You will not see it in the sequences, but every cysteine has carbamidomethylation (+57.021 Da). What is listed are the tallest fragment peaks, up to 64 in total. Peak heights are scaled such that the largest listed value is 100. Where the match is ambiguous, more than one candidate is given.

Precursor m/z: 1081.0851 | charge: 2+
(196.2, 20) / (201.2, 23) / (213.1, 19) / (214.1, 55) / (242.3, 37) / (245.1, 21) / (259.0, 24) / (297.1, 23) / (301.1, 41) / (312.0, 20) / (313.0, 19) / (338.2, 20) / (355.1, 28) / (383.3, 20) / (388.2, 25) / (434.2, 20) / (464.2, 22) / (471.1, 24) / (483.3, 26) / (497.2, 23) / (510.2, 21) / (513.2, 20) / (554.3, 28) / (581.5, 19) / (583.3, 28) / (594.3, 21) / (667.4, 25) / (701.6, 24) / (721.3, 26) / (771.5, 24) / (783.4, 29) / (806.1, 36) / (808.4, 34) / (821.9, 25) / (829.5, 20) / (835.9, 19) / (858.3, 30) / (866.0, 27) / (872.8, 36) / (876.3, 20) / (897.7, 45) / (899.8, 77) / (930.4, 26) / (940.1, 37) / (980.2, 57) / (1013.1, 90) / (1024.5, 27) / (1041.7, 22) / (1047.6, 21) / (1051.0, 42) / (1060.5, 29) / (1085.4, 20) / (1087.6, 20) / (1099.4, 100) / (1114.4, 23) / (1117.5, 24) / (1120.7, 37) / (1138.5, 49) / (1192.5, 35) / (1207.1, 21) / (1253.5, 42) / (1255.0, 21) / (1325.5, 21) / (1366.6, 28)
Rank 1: QILSGPAQLDDGTHNLLGALK
Match confidence: highly likely
Elemental formula: C94H157N27O31
Monoisotopic mass: 2160.1539 Da
Error: +0.8 ppm
Matched intensity: 18%
Backbone bonds with an ion: 7 of 20
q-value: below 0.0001
From protein: IMP dehydrogenase subunit (Tery_3306, Q10ZB2)
Residues: 157-177
Taxon: Trichodesmium erythraeum
Fragment assignments: 214.1 = a2, 338.2 = b3-NH3, 355.1 = b3, 388.2 = y4, 471.1 = a5, 483.3 = y5-H2O, 667.4 = b7, 783.4 = y15²⁺, 1138.5 = y11, 1253.5 = y12, 1366.6 = y13

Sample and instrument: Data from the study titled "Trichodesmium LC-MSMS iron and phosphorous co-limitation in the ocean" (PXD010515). The biological material was derived from Trichodesmium erythraeum IMS101. Recorded for this sample: strain: IMS101. Digested with trypsin. Analysis was carried out on Orbitrap Fusion. The fragment scans are low resolution (about ±0.5 m/z).